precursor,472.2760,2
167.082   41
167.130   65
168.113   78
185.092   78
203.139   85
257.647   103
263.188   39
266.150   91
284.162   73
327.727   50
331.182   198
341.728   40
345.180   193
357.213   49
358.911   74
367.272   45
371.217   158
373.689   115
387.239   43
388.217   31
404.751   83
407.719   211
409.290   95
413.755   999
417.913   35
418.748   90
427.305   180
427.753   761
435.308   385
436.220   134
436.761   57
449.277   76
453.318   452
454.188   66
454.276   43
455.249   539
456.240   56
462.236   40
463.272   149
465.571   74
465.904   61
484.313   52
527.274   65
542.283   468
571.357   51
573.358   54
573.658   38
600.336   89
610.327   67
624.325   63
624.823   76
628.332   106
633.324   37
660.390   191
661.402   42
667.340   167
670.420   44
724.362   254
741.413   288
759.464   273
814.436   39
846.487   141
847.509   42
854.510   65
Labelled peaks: 203.14: y2 +LA; 573.36: y5 +KEI; 660.39: y6 +S; 759.46: y7 +V; 846.49: y8 +S; 185.09: b2 +PS; 284.16: b3 +V; 628.33: b6 +SKE; 741.41: b7 +I; 371.22: b7(2+); 854.51: b8 +L; 427.75: b8(2+); 167.08: b2-H2O; 266.15: b3-H2O; 610.33: b6-H2O; 418.75: b8-H2O(2+); 600.34: a6; 463.27: precursor-H2O(2+); 345.18: int SKE; 484.31: int KEIL
Best match: PSVSKEILA
Reliability: confident
Monoisotopic mass: 942.5386 Da | Error: -1.2 ppm | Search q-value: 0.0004 | Protein match: Immunoglobulin G-binding protein A (spa, P38507) | Location: 307-315 | Neutral mass: 942.537 Da | Order taken from the database: K5-E6

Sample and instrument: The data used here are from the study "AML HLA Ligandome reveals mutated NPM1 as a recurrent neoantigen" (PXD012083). Source species: Homo sapiens. Recorded for this sample: material: peripheral blood mononuclear cells; clinical group: acute myeloid leukemia; extract: HLA-bound peptides (immunoprecipitation). The samples were not digested with a protease. Ions fragmented via CID.